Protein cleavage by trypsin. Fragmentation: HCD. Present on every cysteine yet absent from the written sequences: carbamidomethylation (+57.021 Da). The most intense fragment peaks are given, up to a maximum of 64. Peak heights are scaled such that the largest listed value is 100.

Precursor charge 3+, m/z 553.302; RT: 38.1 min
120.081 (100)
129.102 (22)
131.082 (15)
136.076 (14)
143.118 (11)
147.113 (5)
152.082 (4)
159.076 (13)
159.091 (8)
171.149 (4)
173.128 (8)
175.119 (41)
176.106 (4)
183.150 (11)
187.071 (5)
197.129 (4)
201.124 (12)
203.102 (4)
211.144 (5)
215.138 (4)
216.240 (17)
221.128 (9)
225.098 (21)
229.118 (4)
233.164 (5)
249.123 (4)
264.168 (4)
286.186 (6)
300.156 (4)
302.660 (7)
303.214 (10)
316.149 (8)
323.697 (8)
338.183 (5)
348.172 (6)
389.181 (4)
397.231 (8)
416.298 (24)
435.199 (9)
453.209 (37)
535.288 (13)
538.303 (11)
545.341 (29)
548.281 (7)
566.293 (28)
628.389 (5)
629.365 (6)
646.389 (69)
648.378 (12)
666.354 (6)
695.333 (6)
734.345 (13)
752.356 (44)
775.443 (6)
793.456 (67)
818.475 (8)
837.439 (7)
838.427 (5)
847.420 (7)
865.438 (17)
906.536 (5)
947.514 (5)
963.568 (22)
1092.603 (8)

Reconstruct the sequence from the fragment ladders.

For the precursor at m/z 553.302 in charge state 3+, the neutral mass is 1656.884 Da.

With water plus a proton (19.018) as the starting point, the y ladder from the C-terminus reads:
y1 175.119: +156.101 = R
y2 303.214: +128.095 = K
y3 416.298: +113.084 = L/I
y4 545.341: +129.043 = E
y5 646.389: +101.048 = T
y6 793.456: +147.067 = F
y7 906.536: +113.080 = L/I
y8 963.568: +57.032 = G
y9 1092.603: +129.035 = E
Taking the last y ion from MH+ leaves 565.29 = a stretch that the mass alone does not identify

For the b series, read from the N-terminus and start from a proton (1.007):
b2 225.098: +224.091 = a gap, perhaps H + S
b3 338.183: +113.085 = L/I
b4 453.209: +115.026 = D
b5 566.293: +113.084 = L/I
b6 695.333: +129.040 = E
b7 752.356: +57.023 = G
b8 865.438: +113.082 = L/I

That gives [224.091]LDLEGLFTELKR; these steps do not settle the rest. I and L are not distinguished.

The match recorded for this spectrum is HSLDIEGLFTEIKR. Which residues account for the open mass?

Gap 224.091 -> HS (224.091)
The peptide's calculated mass is 1656.884 Da.

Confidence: high, 99%
Interpreted peaks: 175.119 (y1); 303.214 (y2); 416.298 (y3); 545.341 (y4); 646.389 (y5); 323.697 (y5++); 793.456 (y6); 397.231 (y6++); 906.536 (y7); 963.568 (y8); 1092.603 (y9); 225.098 (b2); 338.183 (b3); 453.209 (b4); 566.293 (b5); 695.333 (b6); 348.172 (b6++); 752.356 (b7); 865.438 (b8); 286.186 (y2-NH3); 264.168 (y4-H2O++); 629.365 (y5-NH3); 775.443 (y6-H2O); 435.199 (b4-H2O); 548.281 (b5-H2O); 734.345 (b7-H2O); 159.076 (internal EG-CO); 173.128 (internal SL-CO); 187.071 (internal EG); 201.124 (internal SL); 221.128 (internal FT-CO); 229.118 (internal LD); 249.123 (internal FT); 300.156 (internal IEG); 316.149 (internal SLD); 120.081 (immonium F)